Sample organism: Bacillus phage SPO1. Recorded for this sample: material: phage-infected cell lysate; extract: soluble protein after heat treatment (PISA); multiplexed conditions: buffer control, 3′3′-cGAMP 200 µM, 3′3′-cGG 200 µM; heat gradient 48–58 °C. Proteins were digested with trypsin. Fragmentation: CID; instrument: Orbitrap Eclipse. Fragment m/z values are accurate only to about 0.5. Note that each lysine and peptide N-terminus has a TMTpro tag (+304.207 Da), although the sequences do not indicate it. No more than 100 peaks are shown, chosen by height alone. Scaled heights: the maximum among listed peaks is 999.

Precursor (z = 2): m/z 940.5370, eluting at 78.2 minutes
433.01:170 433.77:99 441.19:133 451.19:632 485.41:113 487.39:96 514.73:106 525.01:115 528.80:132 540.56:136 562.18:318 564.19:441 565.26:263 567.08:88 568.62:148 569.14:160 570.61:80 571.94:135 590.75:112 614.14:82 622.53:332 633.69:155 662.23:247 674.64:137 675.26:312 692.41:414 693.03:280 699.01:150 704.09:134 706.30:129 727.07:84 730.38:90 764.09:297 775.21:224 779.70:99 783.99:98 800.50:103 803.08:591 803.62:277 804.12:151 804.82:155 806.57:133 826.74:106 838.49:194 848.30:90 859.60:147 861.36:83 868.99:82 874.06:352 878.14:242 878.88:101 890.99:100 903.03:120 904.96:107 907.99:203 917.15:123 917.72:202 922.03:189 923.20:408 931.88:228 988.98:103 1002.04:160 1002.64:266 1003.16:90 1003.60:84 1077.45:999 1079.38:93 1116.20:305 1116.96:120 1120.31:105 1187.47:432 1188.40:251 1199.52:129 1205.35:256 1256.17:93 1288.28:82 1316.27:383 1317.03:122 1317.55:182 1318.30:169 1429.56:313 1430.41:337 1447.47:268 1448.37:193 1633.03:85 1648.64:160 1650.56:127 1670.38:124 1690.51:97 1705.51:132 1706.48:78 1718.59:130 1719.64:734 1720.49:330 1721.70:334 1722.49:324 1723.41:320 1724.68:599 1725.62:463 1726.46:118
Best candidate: QELQAQNAELK, firm
PTMs: only the fixed ones; Elemental formula: C69[13C]14H140N18[15N]4O26; Calculated mass: 1879.0660 Da; Precursor error: -3.5 ppm; Matched intensity: 35%; Bond coverage: 10 of 10; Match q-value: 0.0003; Order not fixed by the main ion series: none
Ion assignments: {"433.01": "b1", "451.19": "y1", "562.18": "b2", "564.19": "y2", "675.26": "b3", "764.09": "y4", "775.21": "a4", "803.08": "b4", "861.36": "y5-NH3", "874.06": "b5", "878.14": "y5", "1077.45": "y7", "1116.20": "b7", "1187.47": "b8", "1188.40": "b8 13C", "1205.35": "y8", "1316.27": "b9", "1429.56": "b10", "1430.41": "b10 13C", "1447.47": "y10", "1448.37": "y10 13C"}